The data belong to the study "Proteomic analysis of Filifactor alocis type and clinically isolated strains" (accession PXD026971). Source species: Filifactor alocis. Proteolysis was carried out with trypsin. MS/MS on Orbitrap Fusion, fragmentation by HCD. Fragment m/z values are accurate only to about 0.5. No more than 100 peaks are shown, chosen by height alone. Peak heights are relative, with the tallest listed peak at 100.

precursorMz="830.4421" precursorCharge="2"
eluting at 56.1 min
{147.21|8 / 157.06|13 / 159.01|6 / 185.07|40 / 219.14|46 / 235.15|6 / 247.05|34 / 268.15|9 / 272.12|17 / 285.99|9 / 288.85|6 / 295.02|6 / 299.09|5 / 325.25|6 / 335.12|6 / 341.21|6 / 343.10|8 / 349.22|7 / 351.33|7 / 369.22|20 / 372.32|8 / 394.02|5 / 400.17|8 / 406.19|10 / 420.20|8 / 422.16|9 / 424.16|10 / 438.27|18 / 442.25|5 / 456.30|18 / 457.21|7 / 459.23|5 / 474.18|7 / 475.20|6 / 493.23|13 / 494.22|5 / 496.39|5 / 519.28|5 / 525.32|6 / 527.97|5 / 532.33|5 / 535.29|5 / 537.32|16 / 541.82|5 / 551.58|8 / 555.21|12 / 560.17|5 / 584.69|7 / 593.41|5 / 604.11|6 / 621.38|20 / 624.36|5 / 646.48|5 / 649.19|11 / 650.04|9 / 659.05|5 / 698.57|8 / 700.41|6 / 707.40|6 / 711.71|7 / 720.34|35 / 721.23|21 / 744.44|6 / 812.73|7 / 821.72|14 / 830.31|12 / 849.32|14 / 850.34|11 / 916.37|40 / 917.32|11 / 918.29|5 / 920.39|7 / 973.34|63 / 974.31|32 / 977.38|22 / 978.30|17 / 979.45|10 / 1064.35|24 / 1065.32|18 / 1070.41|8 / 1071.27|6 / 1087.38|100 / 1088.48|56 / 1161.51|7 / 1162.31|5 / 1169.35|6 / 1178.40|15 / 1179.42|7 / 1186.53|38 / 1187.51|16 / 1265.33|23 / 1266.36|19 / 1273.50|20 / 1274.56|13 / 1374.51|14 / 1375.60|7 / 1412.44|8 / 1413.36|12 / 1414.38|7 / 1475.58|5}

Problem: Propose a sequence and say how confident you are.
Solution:
* AITTSVNGPVVQASGMK (99%)

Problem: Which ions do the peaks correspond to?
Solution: [(147.21, "y1 +K"), (335.12, "y3 +GM"), (422.16, "y4 +S"), (493.23, "y5 +A"), (621.38, "y6 +Q"), (720.34, "y7 +V"), (916.37, "y9 +PV"), (973.34, "y10 +G"), (1087.38, "y11 +N"), (1186.53, "y12 +V"), (1273.50, "y13 +S"), (1374.51, "y14 +T"), (1475.58, "y15 +T"), (185.07, "b2 +AI"), (285.99, "b3 +T"), (474.18, "b5 +TS"), (744.44, "b8 +VNG"), (604.11, "y6-NH3"), (1070.41, "y11-NH3"), (268.15, "b3-H2O"), (369.22, "b4-H2O"), (456.30, "b5-H2O"), (555.21, "b6-H2O"), (157.06, "a2"), (457.21, "b5-H2O 13C"), (494.22, "y5 13C"), (721.23, "y7 13C"), (917.32, "y9 13C"), (974.31, "y10 13C"), (1071.27, "y11-NH3 13C"), (1088.48, "y11 13C"), (1187.51, "y12 13C"), (1274.56, "y13 13C"), (1375.60, "y14 13C")]

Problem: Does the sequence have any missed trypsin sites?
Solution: None.

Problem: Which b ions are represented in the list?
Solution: b2, b3, b5 and b8.

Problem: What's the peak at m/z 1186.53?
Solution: The peak at m/z 1186.53 comes from y12, that is, the last 12 residues (VNGPVVQASGMK), charge 1+.

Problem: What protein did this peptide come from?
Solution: V-type ATP synthase alpha chain (atpA, D6GT63), residues 6 to 22.